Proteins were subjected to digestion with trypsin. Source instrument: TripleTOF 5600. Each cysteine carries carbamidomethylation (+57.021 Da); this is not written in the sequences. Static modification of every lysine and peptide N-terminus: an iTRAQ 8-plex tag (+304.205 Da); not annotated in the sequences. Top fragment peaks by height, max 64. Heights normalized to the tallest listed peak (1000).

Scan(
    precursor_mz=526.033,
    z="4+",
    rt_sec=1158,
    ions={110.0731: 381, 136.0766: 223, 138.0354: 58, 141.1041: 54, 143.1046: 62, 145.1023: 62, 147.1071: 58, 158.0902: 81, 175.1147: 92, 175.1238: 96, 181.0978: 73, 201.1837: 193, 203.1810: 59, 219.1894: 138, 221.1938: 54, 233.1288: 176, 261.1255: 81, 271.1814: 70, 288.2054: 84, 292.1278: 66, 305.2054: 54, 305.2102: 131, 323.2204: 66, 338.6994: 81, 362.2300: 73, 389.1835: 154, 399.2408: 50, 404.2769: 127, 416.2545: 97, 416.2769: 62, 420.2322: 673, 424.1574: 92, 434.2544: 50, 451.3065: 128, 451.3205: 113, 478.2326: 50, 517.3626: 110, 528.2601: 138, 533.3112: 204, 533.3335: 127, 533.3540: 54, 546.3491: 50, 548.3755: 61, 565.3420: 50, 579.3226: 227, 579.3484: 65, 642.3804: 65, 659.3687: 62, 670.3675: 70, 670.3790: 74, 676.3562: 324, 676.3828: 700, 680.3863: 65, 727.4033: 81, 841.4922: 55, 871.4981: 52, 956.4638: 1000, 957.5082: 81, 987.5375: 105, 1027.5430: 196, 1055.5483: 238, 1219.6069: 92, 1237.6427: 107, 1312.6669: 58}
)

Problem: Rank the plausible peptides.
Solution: DIHGNDVVTGIPYQIR (firm)

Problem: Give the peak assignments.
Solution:
y2: 288.2054
y3: 416.2545
y4: 579.3226
y5: 676.3828
b1: 420.2322
b2: 533.3335
b3: 670.3790
b4: 727.4033
b6: 956.4638
b7: 1055.5483
b10: 1312.6669
y1-NH3: 158.0902
y2-NH3: 271.1814
y3-NH3: 399.2408
b9-H2O: 1237.6427
a3: 642.3804
a7: 1027.5430
internal YQ: 292.1278
internal PYQ: 389.1835
internal HGND: 424.1574
imm(H): 110.0731
imm(Y): 136.0766
cleaved tag: 305.2102

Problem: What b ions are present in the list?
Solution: b1, b2, b3, b4, b6, b7 and b10.

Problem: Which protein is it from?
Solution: Uncharacterized protein (Ahy_B05g074259, A0A444YYC7), residues 34 to 49 (other genes whose proteins hold it: 1).

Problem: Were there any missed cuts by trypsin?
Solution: None were missed.

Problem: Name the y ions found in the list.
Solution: y2, y3, y4 and y5.